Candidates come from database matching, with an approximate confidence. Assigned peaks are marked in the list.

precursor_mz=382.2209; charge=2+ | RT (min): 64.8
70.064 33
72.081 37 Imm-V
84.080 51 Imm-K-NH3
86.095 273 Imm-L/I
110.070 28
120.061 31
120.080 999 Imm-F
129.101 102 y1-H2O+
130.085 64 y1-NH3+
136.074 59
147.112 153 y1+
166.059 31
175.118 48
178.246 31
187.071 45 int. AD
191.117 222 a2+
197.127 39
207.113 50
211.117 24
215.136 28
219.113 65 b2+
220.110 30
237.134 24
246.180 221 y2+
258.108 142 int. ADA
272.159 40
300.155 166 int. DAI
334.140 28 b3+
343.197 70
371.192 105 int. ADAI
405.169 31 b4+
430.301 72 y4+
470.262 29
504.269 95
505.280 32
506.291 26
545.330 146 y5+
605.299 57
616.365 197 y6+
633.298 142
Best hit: FADAIVK [confident, 99%]
Molecular formula: C36H58N8O10 | Monoisotopic mass: 762.4276 Da | Share of listed intensity explained: 77% | Backbone bonds with an ion: 6 of 6 | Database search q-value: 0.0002 | Precursor neutral mass: 762.427 Da

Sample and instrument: Digestion: trypsin. The peptide ions were fragmented by HCD.